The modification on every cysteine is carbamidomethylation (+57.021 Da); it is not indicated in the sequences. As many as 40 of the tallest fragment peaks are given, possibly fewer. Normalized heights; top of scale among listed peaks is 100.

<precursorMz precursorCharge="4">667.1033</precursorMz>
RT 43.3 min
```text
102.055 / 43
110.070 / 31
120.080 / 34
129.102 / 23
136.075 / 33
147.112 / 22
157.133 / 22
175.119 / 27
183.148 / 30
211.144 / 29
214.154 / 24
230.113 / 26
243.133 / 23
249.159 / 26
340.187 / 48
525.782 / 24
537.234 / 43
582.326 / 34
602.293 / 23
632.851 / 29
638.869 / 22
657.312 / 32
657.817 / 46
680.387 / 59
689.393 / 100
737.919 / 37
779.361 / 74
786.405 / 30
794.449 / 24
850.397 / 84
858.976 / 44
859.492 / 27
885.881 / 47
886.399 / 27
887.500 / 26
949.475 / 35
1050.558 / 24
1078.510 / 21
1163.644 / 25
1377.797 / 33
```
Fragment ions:
689.393 b12(2+)
850.397 y7
779.361 y6
680.387 b12-18(2+)
340.187 internal-PIE
858.976 b15(2+)
537.234 y4
102.055 immonium E
737.919 b13(2+)
949.475 y8
582.326 b10(2+)
110.070 immonium H
183.148 internal-PI-28
786.405 y7-64
211.144 internal-PI
1163.644 b10
525.782 b9(2+)
1050.558 b9
243.133 internal-EI
129.102 y1-18
147.112 y1
638.869 b11(2+)
1078.510 y9
Peptide matches: {"VNVTHKEEIILTPIEVAIEDM[Oxidation]QK": 0.99}
Precursor mass error: -7.6 ppm; From protein: Dedicator of cytokinesis protein 7 (DOCK7, Q96N67); Position in protein: 1980-2002

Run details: Sample: Homo sapiens. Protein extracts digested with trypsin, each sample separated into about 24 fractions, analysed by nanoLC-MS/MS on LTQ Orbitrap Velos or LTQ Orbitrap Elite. Peptides were generated by digestion with trypsin. Fragmentation technique: HCD.